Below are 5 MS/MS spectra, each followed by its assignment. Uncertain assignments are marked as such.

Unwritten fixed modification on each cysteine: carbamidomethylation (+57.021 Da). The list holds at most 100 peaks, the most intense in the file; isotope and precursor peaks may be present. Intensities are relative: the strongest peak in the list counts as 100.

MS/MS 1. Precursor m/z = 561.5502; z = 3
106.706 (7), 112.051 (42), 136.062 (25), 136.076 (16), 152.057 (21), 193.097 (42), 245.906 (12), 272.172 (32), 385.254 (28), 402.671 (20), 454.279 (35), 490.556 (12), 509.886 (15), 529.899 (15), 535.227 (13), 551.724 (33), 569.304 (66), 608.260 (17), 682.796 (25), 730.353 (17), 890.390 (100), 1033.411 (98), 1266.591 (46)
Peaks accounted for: y2 +PR at 272.172, y3 +L at 385.254, y6++ +HDS[Phospho] at 402.671, y4-H3PO4 at 454.279, y4-NH3 at 535.227, y5-H3PO4 at 569.304, y11-H3PO4++ at 682.796, b9-H3PO4 at 1033.411, a2 at 193.097, imm(Y) at 136.076
Call: GYDRYGS[Phospho]HDS[Phospho]LPR
Assignment confidence: favoured, 65%
Other contenders: GYDRY[Phospho]GSHDS[Phospho]LPR, outside chance, 30%
These differ only in where the modification sits.
Source protein: G-protein coupled receptors family 1 profile domain-containing protein (A0A913X7H3)
Precursor neutral mass: 1681.629 Da

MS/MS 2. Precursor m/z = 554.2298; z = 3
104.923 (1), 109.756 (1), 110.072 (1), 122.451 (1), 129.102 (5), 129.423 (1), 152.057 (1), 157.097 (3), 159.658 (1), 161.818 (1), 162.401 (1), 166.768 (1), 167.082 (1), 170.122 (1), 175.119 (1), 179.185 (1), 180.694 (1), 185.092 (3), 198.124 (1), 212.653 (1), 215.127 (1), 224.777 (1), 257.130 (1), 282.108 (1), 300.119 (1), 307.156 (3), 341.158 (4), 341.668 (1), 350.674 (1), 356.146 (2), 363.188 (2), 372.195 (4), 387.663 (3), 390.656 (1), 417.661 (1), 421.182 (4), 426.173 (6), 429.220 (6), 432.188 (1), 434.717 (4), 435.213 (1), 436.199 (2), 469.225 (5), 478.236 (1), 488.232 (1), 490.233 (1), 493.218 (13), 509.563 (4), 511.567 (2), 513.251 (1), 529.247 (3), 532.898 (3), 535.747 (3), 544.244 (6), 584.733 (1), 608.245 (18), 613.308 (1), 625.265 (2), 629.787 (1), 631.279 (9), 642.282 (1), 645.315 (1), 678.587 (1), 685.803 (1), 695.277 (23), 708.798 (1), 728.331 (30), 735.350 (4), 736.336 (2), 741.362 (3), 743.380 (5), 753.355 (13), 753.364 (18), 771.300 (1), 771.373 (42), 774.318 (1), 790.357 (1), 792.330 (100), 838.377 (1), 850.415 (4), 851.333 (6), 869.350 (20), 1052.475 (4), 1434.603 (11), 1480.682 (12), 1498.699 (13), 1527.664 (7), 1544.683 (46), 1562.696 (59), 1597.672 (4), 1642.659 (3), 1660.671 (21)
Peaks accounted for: y1 +R at 175.119, y4 +GGM[Oxidation] at 436.199, y5 +G at 493.218, y6 +D at 608.245, y7 +S at 695.277, y8 +P at 792.330, y9++ +A at 432.188, b6++ at 356.146, b8 +SA at 869.350, b11++ +PSD at 584.733, y5-CH4SO at 429.220, y6-CH4SO at 544.244, y7-CH4SO at 631.279, y8-CH4SO at 728.331, y8-H2O at 774.318, y8-H2O++ at 387.663, y15-H3PO4 at 1434.603, b2-H3PO4 at 198.124, b6-H3PO4 at 613.308, b6-H3PO4++ at 307.156, b7-H3PO4++ at 350.674, b7-H2O++ at 390.656, b8-H3PO4 at 771.373, b8-H2O at 851.333, b8-H2O++ at 426.173, b9-H3PO4++ at 434.717, b10-H3PO4++ at 478.236, b11-H3PO4++ at 535.747, parent-CH4SO+++ at 532.898, parent at 1660.671, int(PS-CO) at 157.097, int(PS-H2O) at 167.082, int(PS) at 185.092, int(PSD-H2O) at 282.108, int(PSD) at 300.119
Call: KS[Phospho]SRGDSAPSDGGGM[Oxidation]R
Assignment confidence: favoured, 70%
Other contenders: KSS[Phospho]RGDSAPSDGGGM[Oxidation]R, outside chance, 30%
These differ only in where the modification sits.
Source protein: WH1 domain-containing protein (A0A913Y6Y7)
Precursor neutral mass: 1659.668 Da

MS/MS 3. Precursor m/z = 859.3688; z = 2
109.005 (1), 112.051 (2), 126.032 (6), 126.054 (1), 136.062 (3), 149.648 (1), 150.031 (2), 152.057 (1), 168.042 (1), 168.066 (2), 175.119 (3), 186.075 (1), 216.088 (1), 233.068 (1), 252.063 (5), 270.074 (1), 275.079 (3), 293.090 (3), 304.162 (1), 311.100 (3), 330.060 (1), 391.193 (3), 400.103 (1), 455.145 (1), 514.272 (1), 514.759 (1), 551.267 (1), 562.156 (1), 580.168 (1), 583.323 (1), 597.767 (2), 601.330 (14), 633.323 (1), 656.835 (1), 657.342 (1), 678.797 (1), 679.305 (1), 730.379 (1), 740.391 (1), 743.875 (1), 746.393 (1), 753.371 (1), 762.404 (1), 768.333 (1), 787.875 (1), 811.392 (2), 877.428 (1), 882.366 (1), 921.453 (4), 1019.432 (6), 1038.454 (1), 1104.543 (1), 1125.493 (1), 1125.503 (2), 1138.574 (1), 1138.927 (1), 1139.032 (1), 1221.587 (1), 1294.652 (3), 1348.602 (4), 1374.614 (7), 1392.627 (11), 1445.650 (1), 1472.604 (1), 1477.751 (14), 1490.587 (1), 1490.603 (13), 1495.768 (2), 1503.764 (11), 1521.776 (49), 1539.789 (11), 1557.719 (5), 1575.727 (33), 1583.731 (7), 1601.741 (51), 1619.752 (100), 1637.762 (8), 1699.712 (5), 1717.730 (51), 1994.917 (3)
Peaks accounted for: y1 +R at 175.119, y2 +E at 304.162, y3 +S at 391.193, y5 +PI at 601.330, y6 +S[Phospho] at 768.333, y7 +N at 882.366, y9 +SR at 1125.503, y12 +PTS[Phospho] at 1490.603, y5-H2O at 583.323, y9-H3PO4++ at 514.272, y10-H3PO4++ at 597.767, y12-H3PO4 at 1392.627, y12-H2O at 1472.604, b10-H3PO4 at 1019.432, b14-H3PO4 at 1445.650, parent at 1717.730
Call: GGIPTS[Phospho]SRNS[Phospho]PISER
Assignment confidence: favoured, 70%
Other contenders: GGIPTSS[Phospho]RNS[Phospho]PISER, outside chance, 10%; GGIPTS[Phospho]S[Phospho]RNSPISER, outside chance, 10%
These differ only in where the modification sits.
Source protein: Membrane-associated guanylate kinase, WW and PDZ domain-containing protein 2-like (A0A913XPW5)
Precursor neutral mass: 1716.723 Da

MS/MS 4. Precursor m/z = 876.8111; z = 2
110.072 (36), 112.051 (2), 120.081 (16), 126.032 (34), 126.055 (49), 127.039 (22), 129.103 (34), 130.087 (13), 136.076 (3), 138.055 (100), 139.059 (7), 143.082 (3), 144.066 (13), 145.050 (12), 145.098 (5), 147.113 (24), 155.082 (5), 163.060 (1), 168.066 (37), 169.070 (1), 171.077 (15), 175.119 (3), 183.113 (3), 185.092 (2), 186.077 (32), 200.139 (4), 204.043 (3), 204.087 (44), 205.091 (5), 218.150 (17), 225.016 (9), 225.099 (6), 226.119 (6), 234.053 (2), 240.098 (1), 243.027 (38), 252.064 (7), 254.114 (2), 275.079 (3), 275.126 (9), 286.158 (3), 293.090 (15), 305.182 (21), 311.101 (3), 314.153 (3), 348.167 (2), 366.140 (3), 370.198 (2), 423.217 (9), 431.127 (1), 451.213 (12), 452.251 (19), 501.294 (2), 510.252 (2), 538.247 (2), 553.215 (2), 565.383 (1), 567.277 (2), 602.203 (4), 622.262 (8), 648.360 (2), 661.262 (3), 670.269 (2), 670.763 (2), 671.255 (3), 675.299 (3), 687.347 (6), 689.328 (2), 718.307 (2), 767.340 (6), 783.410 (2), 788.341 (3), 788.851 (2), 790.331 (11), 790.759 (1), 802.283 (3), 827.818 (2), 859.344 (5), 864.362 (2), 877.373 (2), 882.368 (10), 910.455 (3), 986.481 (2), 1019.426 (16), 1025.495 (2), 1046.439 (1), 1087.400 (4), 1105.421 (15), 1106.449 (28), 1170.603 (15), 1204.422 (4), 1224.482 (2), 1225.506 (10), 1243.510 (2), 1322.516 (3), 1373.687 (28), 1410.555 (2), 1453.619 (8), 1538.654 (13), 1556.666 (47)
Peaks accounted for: y1 +K at 147.113, y2 +A at 218.150, y3 +S at 305.182, y4 +F at 452.251, y5 +D at 567.277, y10 at 1204.422, y11++ +H at 671.255, y1-H2O at 129.103, y1-NH3 at 130.087, y2-H2O at 200.139, y7-H3PO4 at 767.340, y8-H3PO4 at 882.368, y9-H3PO4 at 1019.426, y10-H3PO4 at 1106.449, y11-H3PO4 at 1243.510, y11-H3PO4++ at 622.262, y13-H2O++ at 802.283, b3-H3PO4 at 314.153, b4-H3PO4 at 451.213, b5-H3PO4 at 538.247, b6-H3PO4 at 675.299, b7-H3PO4 at 790.331, b10-H3PO4++ at 602.203, parent-H3PO4++ at 827.818, imm(H) at 110.072, imm(F) at 120.081
Call: MS[Phospho]LHSHDS[Phospho]MDFSAK
Assignment confidence: secure, 99%
Mass error: -0.5 ppm
Precursor neutral mass: 1751.608 Da

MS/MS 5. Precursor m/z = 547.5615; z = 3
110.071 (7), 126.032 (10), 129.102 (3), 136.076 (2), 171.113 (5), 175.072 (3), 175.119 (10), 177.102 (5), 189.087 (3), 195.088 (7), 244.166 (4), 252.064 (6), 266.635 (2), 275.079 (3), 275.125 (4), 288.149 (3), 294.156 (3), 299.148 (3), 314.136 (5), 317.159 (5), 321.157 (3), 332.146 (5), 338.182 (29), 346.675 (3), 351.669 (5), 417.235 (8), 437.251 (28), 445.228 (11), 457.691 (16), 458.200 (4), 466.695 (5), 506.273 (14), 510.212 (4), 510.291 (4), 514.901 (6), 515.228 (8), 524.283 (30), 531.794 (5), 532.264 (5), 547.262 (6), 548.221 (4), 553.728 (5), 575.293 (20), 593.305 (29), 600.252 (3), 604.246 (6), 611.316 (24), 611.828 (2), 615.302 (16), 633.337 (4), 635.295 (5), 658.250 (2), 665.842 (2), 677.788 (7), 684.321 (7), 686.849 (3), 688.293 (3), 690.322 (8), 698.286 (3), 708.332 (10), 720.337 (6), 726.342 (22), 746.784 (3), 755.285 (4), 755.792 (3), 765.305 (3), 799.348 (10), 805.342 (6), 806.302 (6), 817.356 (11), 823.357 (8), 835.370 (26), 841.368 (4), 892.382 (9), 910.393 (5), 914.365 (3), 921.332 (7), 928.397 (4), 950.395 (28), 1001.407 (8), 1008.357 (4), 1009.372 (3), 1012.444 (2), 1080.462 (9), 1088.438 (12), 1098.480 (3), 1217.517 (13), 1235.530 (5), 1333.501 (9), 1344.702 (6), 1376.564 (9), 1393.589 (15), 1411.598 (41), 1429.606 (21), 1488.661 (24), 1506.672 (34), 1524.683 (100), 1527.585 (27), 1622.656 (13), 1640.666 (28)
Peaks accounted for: y1 +R at 175.119, y2 +Y at 338.182, y3 +V at 437.251, y4 +S[Phospho] at 604.246, y6 +DS at 806.302, y7 +D at 921.332, y8 +S at 1008.357, y11 +HST at 1333.501, y13 +GH at 1527.585, b2 +IG at 171.113, b4 +HH at 445.228, b5 +S at 532.264, b5++ at 266.635, b6++ +T at 317.159, b7 +S at 720.337, b8 +D at 835.370, b9 +D at 950.395, y2-NH3 at 321.157, y4-H3PO4 at 506.273, y5-H3PO4 at 593.305, y6-H3PO4 at 708.332, y7-H3PO4 at 823.357, y8-H3PO4 at 910.393, y10-H3PO4 at 1098.480, y11-H3PO4 at 1235.530, y11-H2O++ at 658.250, y13-H3PO4 at 1429.606, y13-H2O++ at 755.285, b6-H2O at 615.302, b7-H2O++ at 351.669, b8-H2O at 817.356, b9-H2O++ at 466.695, b10-H2O++ at 510.212, b11-H3PO4++ at 553.728, a4 at 417.235, parent-H3PO4+++ at 514.901, parent at 1640.666, int(GHH) at 332.146, imm(H) at 110.071, imm(Y) at 136.076, y13-H2O++ isotope at 755.792
Call: IGHHSTSDDSS[Phospho]VYR
Assignment confidence: uncertain, 40%
Other contenders: IGHHSTS[Phospho]DDSSVYR, outside chance, 30%; IGHHSTSDDS[Phospho]SVYR, outside chance, 25%
These differ only in where the modification sits.
Source protein: 2-oxoisovalerate dehydrogenase subunit alpha (A0A913XB69)
Precursor neutral mass: 1639.663 Da

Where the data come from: Organism of origin: Exaiptasia diaphana. The proteins were cleaved with trypsin. The software merged each recognised isotope cluster into one peak at charge 1.